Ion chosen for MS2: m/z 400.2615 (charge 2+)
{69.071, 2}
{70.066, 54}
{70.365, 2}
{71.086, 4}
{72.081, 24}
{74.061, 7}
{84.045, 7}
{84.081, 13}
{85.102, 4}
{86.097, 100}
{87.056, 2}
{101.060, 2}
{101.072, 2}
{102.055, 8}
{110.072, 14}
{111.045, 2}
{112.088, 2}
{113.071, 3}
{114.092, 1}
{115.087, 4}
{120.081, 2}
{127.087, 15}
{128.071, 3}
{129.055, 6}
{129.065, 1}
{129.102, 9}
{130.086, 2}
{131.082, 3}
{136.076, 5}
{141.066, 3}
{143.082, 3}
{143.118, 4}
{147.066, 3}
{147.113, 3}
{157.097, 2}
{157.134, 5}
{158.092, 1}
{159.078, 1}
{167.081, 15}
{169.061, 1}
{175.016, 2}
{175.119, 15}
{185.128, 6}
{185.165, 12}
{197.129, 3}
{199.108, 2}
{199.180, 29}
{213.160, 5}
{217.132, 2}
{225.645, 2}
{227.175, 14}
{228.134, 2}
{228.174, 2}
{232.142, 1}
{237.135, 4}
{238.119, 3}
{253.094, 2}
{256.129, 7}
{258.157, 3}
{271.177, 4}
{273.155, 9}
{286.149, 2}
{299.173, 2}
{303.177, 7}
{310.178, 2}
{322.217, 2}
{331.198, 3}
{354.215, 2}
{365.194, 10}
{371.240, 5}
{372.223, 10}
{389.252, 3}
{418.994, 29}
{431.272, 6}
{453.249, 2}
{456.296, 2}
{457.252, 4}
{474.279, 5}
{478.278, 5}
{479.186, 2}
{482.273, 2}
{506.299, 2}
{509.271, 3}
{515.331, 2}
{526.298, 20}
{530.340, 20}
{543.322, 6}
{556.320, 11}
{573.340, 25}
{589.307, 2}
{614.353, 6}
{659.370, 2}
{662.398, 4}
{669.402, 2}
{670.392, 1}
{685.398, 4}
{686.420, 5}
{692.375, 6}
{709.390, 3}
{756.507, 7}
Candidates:
* LLVK[Carbamyl]AGR (prob. 75%)
Observed mass: 798.508 Da
Ion assignments:
imm. V	72.081
imm. L/I	86.097
imm. R-NH3	112.088
y1-NH3	158.092
y1	175.119
a2	199.180
b2	227.175
y2	232.142
y3-NH3	286.149
y3	303.177
y4-NH3	457.252
y4	474.279
y5-NH3	556.320
y5	573.340
y6-NH3	669.402

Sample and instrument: The sample comes from Pseudomonas aeruginosa BWHPSA046. Experimental condition: strain: PAO1; material: total cell lysate; extract: streptavidin enrichment of desthiobiotin-clicked proteins. Proteins were proteolysed with trypsin. What were the spectra measured on? Q Exactive Plus. Multiply charged fragments may be listed at their singly charged m/z, since the data were charge-deconvoluted.